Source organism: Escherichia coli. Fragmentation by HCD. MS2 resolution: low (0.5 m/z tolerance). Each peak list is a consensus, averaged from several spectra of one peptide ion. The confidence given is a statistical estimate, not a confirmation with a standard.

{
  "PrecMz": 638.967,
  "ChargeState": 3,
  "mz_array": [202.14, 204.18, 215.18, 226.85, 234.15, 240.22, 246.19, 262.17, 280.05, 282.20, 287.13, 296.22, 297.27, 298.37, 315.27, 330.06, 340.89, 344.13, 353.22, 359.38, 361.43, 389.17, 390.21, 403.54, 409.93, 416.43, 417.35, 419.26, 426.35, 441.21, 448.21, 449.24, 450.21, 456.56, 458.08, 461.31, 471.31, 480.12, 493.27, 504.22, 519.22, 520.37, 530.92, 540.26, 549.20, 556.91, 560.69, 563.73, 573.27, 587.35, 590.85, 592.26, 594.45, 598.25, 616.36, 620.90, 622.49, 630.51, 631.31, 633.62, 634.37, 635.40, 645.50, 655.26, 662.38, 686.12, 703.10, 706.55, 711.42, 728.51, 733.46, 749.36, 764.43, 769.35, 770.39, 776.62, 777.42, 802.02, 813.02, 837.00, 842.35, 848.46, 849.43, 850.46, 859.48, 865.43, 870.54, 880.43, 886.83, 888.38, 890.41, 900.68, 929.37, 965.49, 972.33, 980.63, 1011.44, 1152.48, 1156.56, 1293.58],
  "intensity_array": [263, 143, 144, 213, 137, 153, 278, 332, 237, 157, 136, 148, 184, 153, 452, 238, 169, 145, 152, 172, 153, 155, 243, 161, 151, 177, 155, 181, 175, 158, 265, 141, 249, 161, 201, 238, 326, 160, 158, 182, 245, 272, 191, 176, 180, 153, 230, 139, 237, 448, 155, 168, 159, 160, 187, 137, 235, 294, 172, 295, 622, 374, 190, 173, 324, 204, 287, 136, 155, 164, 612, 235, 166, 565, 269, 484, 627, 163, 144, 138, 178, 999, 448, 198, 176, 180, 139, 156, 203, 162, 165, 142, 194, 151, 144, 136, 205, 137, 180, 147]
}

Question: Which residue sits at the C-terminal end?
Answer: Lysine (K)

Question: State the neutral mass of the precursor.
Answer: A neutral mass of 1913.879 Da follows from (m/z − 1.00728) × 3.

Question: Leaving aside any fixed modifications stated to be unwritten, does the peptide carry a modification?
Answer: Modifications to report: none.

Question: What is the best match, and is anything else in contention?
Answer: NSLYLAANGYDVDAWDK - secure

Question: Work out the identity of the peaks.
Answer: {"y7": 848.46, "y5": 634.37, "y6 or b7": 733.46, "b3": 315.27, "y7 iso1": 849.43, "y2": 262.17, "b6": 662.38, "y3": 448.21, "b2": 202.14, "y4": 519.22, "y8": 1011.44, "y5-H2O": 616.36}

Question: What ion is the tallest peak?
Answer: That peak, m/z 848.46, is y7: the last 7 residues (DVDAWDK), charge 1+.

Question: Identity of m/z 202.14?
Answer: The peak at m/z 202.14 comes from b2, that is, the first 2 residues (NS), charge 1+.